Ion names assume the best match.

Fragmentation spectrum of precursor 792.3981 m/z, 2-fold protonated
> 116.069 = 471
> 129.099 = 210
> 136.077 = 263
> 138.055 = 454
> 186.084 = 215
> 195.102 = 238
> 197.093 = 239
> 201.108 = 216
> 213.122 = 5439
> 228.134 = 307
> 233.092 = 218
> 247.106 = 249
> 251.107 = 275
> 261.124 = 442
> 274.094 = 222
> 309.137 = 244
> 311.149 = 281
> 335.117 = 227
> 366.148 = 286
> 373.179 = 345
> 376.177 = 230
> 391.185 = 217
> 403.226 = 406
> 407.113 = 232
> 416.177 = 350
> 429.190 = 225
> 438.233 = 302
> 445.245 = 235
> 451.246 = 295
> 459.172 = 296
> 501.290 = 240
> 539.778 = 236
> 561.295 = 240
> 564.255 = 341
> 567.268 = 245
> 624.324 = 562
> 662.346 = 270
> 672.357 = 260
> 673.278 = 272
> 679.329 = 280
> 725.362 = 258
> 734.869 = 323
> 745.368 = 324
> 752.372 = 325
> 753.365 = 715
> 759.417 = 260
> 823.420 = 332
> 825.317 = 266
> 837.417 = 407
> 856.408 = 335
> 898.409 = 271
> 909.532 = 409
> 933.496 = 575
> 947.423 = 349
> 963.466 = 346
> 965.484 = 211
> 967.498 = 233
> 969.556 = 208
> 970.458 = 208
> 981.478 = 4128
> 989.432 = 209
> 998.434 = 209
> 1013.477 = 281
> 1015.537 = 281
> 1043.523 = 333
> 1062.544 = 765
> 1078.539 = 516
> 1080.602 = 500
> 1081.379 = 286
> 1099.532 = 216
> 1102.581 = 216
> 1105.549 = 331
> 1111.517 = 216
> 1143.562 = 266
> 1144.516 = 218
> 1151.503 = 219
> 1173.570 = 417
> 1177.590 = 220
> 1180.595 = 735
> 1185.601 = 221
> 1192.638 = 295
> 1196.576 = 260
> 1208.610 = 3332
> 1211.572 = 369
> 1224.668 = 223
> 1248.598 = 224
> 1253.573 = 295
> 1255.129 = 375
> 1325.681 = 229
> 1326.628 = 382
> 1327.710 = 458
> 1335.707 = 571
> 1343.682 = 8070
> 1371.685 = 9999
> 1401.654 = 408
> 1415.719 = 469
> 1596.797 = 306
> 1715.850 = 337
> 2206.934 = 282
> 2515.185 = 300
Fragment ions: 116.069 y1 | 213.122 y2 | 1185.601 y11 | 186.084 b2 | 624.324 b7 | 753.365 b8 | 981.478 b10 | 1208.610 b12 | 1371.685 b13 | 734.869 b14^2 | 1013.477 y9-18 | 963.466 b10-18 | 1062.544 b11-18 | 1343.682 a13 | 228.134 int VQ | 261.124 int YP | 136.077 immonium Y
Best hit: GQRGPGAELDVQYPP
How sure: very strong
Elemental formula: C69H106N20O23
Monoisotopic mass: 1582.7740 Da
Intensity explained: 59%
Bond coverage: 8 of 14
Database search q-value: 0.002
Protein: B-cell receptor CD22 (CD22, P20273)
Taxon: Homo sapiens

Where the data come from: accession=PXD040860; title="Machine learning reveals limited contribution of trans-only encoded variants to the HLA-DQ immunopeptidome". Taxonomy: Homo sapiens. Recorded for this sample: run type: fraction series; strain: IHW09023; material: HLA-homozygous B lymphoblastoid cells; medium: RPMI with 15% fetal bovine serum and sodium pyruvate; extract: HLA-DQ-bound peptides (SPVL3 antibody affinity eluate); fraction: RP-HPLC fraction 20. Data were acquired on peptides that had not been treated with a protease. Mass spectrometer: TripleTOF 5600.